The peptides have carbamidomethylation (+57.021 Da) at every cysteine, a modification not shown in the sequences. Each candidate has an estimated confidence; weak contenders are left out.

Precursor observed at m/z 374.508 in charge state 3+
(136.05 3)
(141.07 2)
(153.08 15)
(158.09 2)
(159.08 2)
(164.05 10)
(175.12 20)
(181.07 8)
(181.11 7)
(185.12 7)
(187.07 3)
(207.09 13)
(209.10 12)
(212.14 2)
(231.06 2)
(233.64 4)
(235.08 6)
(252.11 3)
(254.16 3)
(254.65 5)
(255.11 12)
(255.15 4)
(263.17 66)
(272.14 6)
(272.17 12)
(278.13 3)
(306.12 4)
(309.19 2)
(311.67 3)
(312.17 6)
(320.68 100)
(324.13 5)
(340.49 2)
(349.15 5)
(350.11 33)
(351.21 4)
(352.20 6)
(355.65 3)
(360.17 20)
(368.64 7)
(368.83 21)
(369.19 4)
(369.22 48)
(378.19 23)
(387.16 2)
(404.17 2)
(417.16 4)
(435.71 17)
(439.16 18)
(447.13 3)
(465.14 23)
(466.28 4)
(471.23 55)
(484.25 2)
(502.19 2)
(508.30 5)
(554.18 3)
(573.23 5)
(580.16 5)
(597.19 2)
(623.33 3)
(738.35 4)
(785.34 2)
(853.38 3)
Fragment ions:
153.08	a1
158.09	y1-17
159.08	internal AD-28
175.12	y1
181.07	b1
185.12	y3(2+)
187.07	internal AD
231.06	internal DD
252.11	b2
254.16	y2-18
254.65	y4-17(2+)
255.15	y2-17
263.17	y4(2+)
272.14	internal DR
272.17	y2
311.67	y5-18(2+)
312.17	y5-17(2+)
320.68	y5(2+)
351.21	y3-18
352.20	y3-17
368.64	b6-17(2+)
368.83	p-17(3+)
369.19	y6-18(2+)
369.22	y3
378.19	y6(2+)
387.16	internal DDR
417.16	b7-17(2+)
435.71	y7(2+)
471.23	y8(2+)
502.19	internal DDDR
508.30	y4-17
597.19	b5
623.33	y5-17
738.35	y6-17
853.38	y7-17
Rank 1: (+43.01)-HADDDRPPR
Certainty: 99%
Other contenders: none found
PTMs: carbamylation on the N-terminus; Matched intensity: 69%; Backbone bonds with an ion: 8 of 8; Observed mass: 1120.502 Da; Residues the ladder does not order: none

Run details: The sample under study is from Homo sapiens. Digestion of the proteins employed trypsin. Peptide fragmentation: HCD.